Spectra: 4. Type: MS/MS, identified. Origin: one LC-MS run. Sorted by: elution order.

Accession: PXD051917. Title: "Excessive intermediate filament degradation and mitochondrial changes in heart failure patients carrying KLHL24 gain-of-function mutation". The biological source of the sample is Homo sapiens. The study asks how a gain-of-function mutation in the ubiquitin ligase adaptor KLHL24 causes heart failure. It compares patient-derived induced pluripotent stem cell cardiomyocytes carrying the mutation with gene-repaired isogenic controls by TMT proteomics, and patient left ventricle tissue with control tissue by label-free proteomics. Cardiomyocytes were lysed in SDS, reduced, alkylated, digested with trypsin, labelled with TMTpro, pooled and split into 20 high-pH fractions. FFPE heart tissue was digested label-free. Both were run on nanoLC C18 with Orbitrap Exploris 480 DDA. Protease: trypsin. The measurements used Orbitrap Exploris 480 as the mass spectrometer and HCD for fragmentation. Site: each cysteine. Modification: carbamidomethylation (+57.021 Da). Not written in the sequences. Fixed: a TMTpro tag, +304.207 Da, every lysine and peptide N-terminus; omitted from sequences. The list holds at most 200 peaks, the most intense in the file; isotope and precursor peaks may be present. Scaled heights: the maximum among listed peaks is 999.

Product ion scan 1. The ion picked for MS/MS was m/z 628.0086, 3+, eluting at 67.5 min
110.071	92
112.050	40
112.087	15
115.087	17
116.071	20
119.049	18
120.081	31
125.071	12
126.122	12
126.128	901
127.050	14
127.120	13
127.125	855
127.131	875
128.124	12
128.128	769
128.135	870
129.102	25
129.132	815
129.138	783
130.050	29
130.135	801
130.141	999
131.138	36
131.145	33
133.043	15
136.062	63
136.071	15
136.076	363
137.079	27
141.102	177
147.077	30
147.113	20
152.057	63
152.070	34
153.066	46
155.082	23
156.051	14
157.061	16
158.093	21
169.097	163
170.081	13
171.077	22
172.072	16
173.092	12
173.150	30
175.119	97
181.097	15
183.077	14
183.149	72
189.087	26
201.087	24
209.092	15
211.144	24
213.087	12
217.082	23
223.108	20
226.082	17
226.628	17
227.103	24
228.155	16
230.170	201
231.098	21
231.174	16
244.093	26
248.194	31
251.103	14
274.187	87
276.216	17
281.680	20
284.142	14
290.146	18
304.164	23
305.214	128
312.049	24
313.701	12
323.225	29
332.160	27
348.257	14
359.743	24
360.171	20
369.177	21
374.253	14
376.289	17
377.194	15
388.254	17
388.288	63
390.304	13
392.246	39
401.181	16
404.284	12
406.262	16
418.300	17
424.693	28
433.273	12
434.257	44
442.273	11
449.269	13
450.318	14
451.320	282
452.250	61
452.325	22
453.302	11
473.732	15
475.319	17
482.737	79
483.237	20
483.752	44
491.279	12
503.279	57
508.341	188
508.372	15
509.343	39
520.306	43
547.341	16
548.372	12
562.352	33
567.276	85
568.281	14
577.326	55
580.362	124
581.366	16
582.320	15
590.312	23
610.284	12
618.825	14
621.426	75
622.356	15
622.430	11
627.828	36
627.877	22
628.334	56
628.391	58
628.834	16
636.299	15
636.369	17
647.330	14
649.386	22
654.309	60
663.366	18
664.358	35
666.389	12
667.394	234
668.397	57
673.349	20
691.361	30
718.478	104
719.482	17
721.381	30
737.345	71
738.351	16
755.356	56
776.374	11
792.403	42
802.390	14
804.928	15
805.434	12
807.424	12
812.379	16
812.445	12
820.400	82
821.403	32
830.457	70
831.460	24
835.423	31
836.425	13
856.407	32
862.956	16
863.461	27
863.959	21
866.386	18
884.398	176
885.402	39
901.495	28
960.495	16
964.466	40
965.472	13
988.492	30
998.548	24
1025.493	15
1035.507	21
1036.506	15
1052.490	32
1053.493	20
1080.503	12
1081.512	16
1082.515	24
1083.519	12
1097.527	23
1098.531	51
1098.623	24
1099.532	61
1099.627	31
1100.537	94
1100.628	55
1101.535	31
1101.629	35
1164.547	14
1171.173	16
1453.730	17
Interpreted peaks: 451.320: y1, 508.341: y2, 621.426: y3, 718.478: y4, 359.743: y4++, 392.246: b1, 520.306: b2, 577.326: b3, 664.358: b4, 721.381: b5, 835.423: b6, 964.466: b7, 1035.507: b8, 1164.547: b9, 673.349: y11-NH3++, 503.279: b2-NH3, 647.330: b4-NH3, 807.424: a6, 305.214: cleaved tag, 126.122: reporter ion, 126.128: reporter ion, 127.120: reporter ion, 127.125: reporter ion, 127.131: reporter ion, 128.124: reporter ion, 128.128: reporter ion, 128.135: reporter ion, 129.132: reporter ion, 129.138: reporter ion, 130.135: reporter ion, 130.141: reporter ion, 131.138: reporter ion, 131.145: reporter ion, 452.325: y1 iso1, 509.343: y2 iso1, 622.430: y3 iso1, 719.482: y4 iso1, 836.425: b6 iso1, 965.472: b7 iso1, 1036.506: b8 iso1
Call: SQGSGNEAEPLGK
Conf.: 0.99
Modified residues: only the fixed ones | Precursor error: -2.6 ppm | Cleavages seen: 12 of 12 | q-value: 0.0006 | From protein: SPATS2-like protein (SPATS2L, Q9NUQ6) | Protein's organism: Homo sapiens | Neutral mass: 1881.004 Da

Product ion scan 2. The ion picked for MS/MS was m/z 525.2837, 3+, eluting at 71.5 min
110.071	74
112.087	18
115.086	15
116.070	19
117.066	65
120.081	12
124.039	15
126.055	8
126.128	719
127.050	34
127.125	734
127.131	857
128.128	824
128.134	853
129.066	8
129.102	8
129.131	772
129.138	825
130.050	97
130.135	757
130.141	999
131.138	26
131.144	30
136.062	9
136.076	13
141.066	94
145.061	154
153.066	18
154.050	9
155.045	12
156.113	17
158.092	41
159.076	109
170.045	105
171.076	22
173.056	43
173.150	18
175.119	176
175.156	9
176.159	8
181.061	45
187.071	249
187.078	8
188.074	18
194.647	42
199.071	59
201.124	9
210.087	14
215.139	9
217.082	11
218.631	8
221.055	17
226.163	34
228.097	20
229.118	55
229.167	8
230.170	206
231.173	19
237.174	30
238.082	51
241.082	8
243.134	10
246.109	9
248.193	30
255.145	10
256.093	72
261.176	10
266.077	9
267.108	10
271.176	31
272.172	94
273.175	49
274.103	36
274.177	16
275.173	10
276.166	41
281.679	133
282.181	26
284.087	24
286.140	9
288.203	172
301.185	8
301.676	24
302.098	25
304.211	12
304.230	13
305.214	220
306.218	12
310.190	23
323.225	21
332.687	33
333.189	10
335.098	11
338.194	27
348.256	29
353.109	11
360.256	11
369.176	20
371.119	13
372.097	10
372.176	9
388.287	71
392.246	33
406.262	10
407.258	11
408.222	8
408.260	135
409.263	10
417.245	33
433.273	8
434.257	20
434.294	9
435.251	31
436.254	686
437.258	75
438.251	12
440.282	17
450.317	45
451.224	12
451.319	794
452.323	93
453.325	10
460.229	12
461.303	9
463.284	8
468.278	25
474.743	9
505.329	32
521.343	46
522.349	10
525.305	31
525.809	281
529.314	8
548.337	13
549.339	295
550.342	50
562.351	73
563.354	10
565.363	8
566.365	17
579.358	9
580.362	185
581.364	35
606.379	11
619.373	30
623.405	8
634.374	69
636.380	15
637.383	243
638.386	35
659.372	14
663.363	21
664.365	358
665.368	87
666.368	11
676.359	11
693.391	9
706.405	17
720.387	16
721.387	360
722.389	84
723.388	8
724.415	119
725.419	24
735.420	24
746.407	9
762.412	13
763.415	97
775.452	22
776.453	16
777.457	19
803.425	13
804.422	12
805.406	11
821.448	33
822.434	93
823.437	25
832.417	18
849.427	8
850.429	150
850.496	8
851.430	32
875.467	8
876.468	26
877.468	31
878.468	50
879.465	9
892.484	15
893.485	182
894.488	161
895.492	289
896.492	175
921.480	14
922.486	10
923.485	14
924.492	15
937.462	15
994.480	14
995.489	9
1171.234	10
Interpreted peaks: 451.319: y1, 226.163: y1++, 580.362: y2, 637.383: y3, 724.415: y4, 436.254: b1, 549.339: b2, 664.365: b3, 721.387: b4, 850.429: b5, 937.462: b6, 994.480: b7, 434.294: y1-NH3, 562.351: y2-H2O, 281.679: y2-H2O++, 619.373: y3-H2O, 310.190: y3-H2O++, 706.405: y4-H2O, 832.417: b5-H2O, 408.260: a1, 521.343: a2, 693.391: a4, 822.434: a5, 117.066: int. SG-CO, 127.050: int. SG-H2O, 145.061: int. SG, 159.076: int. GE-CO, 173.056: int. DG, 187.071: int. GE, 199.071: int. ES-H2O, 201.124: int. ID-CO, 217.082: int. ES, 229.118: int. ID, 256.093: int. GES-H2O, 274.103: int. GES, 284.087: int. DGE-H2O, 286.140: int. IDG, 302.098: int. DGE, 305.214: cleaved tag, 126.128: reporter ion, 127.125: reporter ion, 127.131: reporter ion, 128.128: reporter ion, 128.134: reporter ion, 129.131: reporter ion, 129.138: reporter ion, 130.135: reporter ion, 130.141: reporter ion, 131.138: reporter ion, 131.144: reporter ion, 188.074: int. GE iso1, 282.181: y2-H2O++ iso1, 306.218: cleaved tag iso1, 409.263: a1 iso1, 437.258: b1 iso1, 452.323: y1 iso1, 453.325: y1 iso2, 522.349: a2 iso1, 550.342: b2 iso1, 563.354: y2-H2O iso1, 581.364: y2 iso1, 638.386: y3 iso1, 665.368: b3 iso1, 666.368: b3 iso2, 722.389: b4 iso1, 723.388: b4 iso2, 725.419: y4 iso1, 823.437: a5 iso1, 851.430: b5 iso1, 995.489: b7 iso1
Call: MIDGESGEK
Conf.: 0.99
Modified residues: only the fixed ones | Precursor error: -1.4 ppm | Cleavages seen: 8 of 8 | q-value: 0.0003 | From protein: Voltage-dependent calcium channel subunit alpha-2/delta-1 (CACNA2D1, P54289) | Protein's organism: Homo sapiens | Neutral mass: 1572.829 Da

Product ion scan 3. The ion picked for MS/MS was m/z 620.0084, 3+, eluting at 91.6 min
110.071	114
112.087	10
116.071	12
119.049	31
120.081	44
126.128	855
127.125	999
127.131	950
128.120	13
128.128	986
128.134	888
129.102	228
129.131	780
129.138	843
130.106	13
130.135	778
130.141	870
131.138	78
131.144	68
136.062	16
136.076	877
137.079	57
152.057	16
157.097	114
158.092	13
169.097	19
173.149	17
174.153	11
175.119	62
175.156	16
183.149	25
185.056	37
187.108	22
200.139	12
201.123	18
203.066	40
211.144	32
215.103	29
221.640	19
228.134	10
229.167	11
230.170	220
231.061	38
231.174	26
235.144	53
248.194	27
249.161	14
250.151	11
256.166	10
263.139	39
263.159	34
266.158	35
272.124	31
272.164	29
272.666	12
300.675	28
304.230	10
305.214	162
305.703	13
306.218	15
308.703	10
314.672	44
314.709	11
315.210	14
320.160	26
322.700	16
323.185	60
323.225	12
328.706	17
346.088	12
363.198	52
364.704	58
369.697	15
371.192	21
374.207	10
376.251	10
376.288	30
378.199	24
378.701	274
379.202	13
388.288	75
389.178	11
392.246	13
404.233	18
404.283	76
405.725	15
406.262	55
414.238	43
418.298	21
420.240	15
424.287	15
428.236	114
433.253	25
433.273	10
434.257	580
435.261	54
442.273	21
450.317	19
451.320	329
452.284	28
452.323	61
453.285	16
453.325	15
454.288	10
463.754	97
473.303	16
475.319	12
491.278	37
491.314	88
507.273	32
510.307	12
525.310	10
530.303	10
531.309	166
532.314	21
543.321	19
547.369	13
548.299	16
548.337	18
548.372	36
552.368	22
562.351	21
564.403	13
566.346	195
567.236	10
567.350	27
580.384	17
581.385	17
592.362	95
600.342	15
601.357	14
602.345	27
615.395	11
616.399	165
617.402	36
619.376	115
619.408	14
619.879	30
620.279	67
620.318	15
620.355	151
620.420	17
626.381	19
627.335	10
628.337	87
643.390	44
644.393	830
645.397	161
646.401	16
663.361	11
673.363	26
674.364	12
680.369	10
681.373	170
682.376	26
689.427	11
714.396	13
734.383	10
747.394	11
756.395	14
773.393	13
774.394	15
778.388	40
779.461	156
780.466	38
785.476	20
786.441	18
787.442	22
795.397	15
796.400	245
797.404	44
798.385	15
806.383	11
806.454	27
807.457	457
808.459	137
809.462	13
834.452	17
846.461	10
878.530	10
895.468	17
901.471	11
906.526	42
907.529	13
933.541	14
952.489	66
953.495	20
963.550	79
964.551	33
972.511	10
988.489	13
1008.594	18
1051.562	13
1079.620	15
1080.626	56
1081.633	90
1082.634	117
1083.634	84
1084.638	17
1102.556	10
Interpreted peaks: 451.320: y1, 566.346: y2, 681.373: y3, 796.400: y4, 895.468: y5, 952.489: y6, 1051.562: y7, 434.257: b1, 531.309: b2, 644.393: b3, 807.457: b4, 906.526: b5, 963.550: b6, 548.337: y2-H2O, 663.361: y3-H2O, 778.388: y4-H2O, 626.381: b3-H2O, 406.262: a1, 616.399: a3, 779.461: a4, 878.530: a5, 129.102: int. VG-CO, 157.097: int. VG, 183.149: int. PL-CO, 187.108: int. VD-CO, 203.066: int. DD-CO, 211.144: int. PL, 215.103: int. VD, 231.061: int. DD, 235.144: int. YV-CO, 256.166: int. VGV, 263.139: int. YV, 272.124: int. GVD, 320.160: int. YVG, 346.088: int. DDD, 371.192: int. VGVD, 374.207: int. PLY, 136.076: Imm-Y, 305.214: cleaved tag, 126.128: reporter ion, 127.125: reporter ion, 127.131: reporter ion, 128.128: reporter ion, 128.134: reporter ion, 129.131: reporter ion, 129.138: reporter ion, 130.135: reporter ion, 130.141: reporter ion, 131.138: reporter ion, 131.144: reporter ion, 130.106: int. VG-CO iso1, 137.079: Imm-Y iso1, 306.218: cleaved tag iso1, 435.261: b1 iso1, 452.323: y1 iso1, 453.325: y1 iso2, 532.314: b2 iso1, 567.350: y2 iso1, 617.402: a3 iso1, 645.397: b3 iso1, 646.401: b3 iso2, 682.376: y3 iso1, 780.466: a4 iso1, 797.404: y4 iso1, 808.459: b4 iso1, 809.462: b4 iso2, 907.529: b5 iso1, 953.495: y6 iso1, 964.551: b6 iso1
Call: EPLYVGVDDDK
Conf.: 0.99
Modified residues: only the fixed ones | Precursor error: +0.9 ppm | Cleavages seen: 10 of 10 | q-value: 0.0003 | From protein: ATP-dependent RNA helicase DDX18 (DDX18, Q9NVP1) | Protein's organism: Homo sapiens | Neutral mass: 1857.003 Da

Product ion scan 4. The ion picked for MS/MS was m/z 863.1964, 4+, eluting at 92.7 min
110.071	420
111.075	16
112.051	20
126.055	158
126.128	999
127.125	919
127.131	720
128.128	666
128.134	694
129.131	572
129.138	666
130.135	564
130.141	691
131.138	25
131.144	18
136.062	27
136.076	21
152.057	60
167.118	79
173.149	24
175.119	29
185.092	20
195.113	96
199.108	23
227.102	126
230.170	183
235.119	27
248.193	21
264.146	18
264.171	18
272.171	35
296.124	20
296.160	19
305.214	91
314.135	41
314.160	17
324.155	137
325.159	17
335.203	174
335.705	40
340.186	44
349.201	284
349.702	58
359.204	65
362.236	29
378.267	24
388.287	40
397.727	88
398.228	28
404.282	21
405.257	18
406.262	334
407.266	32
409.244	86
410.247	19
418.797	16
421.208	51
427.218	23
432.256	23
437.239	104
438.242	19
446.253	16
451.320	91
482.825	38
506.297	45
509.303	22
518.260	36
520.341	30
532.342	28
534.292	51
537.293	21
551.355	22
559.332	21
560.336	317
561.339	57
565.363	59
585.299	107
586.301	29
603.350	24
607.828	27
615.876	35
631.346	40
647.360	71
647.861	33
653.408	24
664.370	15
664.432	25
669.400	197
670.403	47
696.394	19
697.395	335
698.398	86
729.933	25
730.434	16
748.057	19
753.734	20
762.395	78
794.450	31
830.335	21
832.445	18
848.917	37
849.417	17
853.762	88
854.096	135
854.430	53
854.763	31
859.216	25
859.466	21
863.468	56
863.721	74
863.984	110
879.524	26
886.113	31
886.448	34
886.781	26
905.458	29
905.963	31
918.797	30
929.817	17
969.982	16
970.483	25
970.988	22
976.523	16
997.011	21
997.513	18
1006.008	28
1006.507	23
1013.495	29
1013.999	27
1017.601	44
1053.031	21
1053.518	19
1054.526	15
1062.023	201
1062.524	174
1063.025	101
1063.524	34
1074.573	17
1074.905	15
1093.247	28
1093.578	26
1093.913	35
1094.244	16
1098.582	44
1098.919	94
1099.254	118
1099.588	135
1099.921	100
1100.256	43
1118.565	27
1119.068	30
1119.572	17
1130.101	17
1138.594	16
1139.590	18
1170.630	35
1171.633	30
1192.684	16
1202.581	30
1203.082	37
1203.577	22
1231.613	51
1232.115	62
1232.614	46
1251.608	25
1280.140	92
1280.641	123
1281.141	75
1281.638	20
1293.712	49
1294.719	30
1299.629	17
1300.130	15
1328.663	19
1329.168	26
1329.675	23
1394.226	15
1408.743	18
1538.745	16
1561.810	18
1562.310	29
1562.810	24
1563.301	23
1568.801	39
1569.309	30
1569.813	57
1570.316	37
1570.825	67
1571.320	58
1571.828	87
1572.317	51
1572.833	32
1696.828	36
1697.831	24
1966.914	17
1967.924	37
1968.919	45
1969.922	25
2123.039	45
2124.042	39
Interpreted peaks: 175.119: y1, 272.171: y2, 359.204: y3, 585.299: y5, 1017.601: y6, 509.303: y6++, 1293.712: y8, 647.360: y8++, 1408.743: y9, 1696.828: y12, 848.917: y12++, 905.458: y13++, 969.982: y14++, 1013.495: y15++, 2123.039: y16, 1062.023: y16++, 1118.565: y17++, 1231.613: y19++, 1280.140: y20++, 853.762: y20+++, 1328.663: y21++, 886.113: y21+++, 406.262: b1, 560.336: b3, 697.395: b4, 349.201: b4++, 794.450: b5, 397.727: b5++, 446.253: b6++, 607.828: b9++, 664.370: b10++, 1053.518: y16-NH3++, 378.267: a1, 532.342: a3, 669.400: a4, 167.118: int. PP-CO, 185.092: int. PS, 195.113: int. PP, 199.108: int. PE-CO, 227.102: int. PE, 235.119: int. HP, 296.124: int. PSE-H2O, 314.135: int. PSE, 324.155: int. PPE, 340.186: int. PEI, 421.208: int. PPPE, 427.218: int. EIPS, 437.239: int. PPEI, 518.260: int. PPPPE, 534.292: int. PPPEI, 631.346: int. PPPPEI, 110.071: Imm-H, 305.214: cleaved tag, 126.128: reporter ion, 127.125: reporter ion, 127.131: reporter ion, 128.128: reporter ion, 128.134: reporter ion, 129.131: reporter ion, 129.138: reporter ion, 130.135: reporter ion, 130.141: reporter ion, 131.138: reporter ion, 131.144: reporter ion, 111.075: Imm-H iso1, 325.159: int. PPE iso1, 349.702: b4++ iso1, 398.228: b5++ iso1, 407.266: b1 iso1, 438.242: int. PPEI iso1, 561.339: b3 iso1, 586.301: y5 iso1, 647.861: y8++ iso1, 670.403: a4 iso1, 698.398: b4 iso1, 849.417: y12++ iso1, 854.096: y20+++ iso1, 854.430: y20+++ iso2, 854.763: y20+++ iso3, 886.448: y21+++ iso1, 886.781: y21+++ iso2, 905.963: y13++ iso1, 970.483: y14++ iso1, 970.988: y14++ iso2, 1013.999: y15++ iso1, 1062.524: y16++ iso1, 1063.025: y16++ iso2, 1063.524: y16++ iso3, 1119.068: y17++ iso1, 1119.572: y17++ iso2, 1232.115: y19++ iso1, 1232.614: y19++ iso2, 1280.641: y20++ iso1, 1281.141: y20++ iso2, 1281.638: y20++ iso3, 1294.719: y8 iso1, 1329.168: y21++ iso1, 1329.675: y21++ iso2, 1697.831: y12 iso1, 2124.042: y16 iso1
Call: TPGHPPPPEIPSELGACDFEKPESPR
Conf.: 0.99
Modified residues: only the fixed ones | Precursor error: -0.5 ppm | Cleavages seen: 19 of 25 | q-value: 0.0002 | From protein: Golgi-specific brefeldin A-resistance guanine nucleotide exchange factor 1 (GBF1, Q92538) | Protein's organism: Homo sapiens | Neutral mass: 3448.756 Da